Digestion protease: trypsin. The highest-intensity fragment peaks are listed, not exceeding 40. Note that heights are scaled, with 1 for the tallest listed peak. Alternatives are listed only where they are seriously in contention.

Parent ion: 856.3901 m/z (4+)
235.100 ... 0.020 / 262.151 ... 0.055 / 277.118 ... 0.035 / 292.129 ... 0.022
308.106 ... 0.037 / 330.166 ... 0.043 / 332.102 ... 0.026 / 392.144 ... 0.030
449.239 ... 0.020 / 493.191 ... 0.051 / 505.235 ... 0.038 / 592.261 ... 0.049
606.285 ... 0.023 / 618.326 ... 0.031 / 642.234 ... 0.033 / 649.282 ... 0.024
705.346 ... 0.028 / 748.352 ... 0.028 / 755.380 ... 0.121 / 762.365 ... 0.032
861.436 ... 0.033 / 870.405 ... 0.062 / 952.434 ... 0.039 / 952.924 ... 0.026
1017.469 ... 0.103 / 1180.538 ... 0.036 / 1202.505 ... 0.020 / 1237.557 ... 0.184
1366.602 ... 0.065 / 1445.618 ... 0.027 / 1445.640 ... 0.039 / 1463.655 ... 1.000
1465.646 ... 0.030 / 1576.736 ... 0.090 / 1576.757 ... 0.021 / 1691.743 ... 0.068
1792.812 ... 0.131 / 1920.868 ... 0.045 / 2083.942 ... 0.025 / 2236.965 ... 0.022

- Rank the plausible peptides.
  ITDFEVGVFC(cam)GNYQTDIPEGYFDHLNESR - 0.99

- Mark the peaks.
  262.151 y2, 505.235 y4, 618.326 y5, 755.380 y6, 870.405 y7, 1017.469 y8, 1180.538 y9, 1237.557 y10, 1366.602 y11, 1463.655 y12, 1576.736 y13, 1792.812 y15, 1920.868 y16, 2083.942 y17, 330.166 b3, 705.346 b6, 762.365 b7, 861.436 b8, 1445.640 y12-H2O, 952.434 y16-NH3^2, 2236.965 y19-H2O, 277.118 internal FE, 292.129 internal YQ, 308.106 internal FC(cam), 332.102 internal C(cam)GN, 392.144 internal DFE, 493.191 internal TDFE

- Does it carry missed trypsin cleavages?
  Missed cleavages: none.

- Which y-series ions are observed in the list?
  y2, y4, y5, y6, y7, y8, y9, y10, y11, y12, y13, y15, y16 and y17.

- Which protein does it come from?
  Amidophosphoribosyltransferase (SMACR_04380, A0A8S8ZJQ4), residues 467 to 495.

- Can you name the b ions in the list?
  b3, b6, b7 and b8.